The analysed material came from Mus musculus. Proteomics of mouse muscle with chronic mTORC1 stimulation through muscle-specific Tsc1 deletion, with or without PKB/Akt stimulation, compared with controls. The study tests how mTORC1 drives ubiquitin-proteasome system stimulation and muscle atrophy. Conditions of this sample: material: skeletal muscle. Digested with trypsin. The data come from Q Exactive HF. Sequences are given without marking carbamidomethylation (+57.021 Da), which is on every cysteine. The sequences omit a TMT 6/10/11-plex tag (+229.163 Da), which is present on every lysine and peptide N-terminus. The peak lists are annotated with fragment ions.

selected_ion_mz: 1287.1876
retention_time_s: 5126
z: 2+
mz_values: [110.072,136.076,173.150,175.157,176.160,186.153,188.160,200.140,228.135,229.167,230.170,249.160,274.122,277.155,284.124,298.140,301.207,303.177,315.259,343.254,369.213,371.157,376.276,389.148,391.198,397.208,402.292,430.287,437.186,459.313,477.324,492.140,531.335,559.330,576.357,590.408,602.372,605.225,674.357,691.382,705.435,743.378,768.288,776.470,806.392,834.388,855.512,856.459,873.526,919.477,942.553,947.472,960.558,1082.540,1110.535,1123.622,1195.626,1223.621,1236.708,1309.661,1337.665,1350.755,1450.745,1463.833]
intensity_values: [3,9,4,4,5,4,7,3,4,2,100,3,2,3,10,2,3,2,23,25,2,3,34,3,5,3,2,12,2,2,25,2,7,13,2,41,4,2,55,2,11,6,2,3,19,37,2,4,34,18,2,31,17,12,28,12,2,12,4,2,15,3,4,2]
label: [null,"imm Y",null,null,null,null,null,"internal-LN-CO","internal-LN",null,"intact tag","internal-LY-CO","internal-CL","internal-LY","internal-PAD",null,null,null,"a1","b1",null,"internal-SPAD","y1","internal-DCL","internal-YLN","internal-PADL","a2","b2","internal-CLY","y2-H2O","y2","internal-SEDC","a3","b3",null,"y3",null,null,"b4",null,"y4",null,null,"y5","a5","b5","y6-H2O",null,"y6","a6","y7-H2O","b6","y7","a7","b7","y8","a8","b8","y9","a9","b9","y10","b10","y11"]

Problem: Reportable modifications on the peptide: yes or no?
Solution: Modifications to report: none.

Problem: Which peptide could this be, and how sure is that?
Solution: ISEDCLYLNIYSPADLTK, firm

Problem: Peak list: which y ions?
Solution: y1, y2, y3, y4, y5, y6, y7, y8, y9, y10 and y11.

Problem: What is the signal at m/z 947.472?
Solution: At m/z 947.472 the ion is b6, which denotes the first 6 residues (ISEDCL), charge 1+.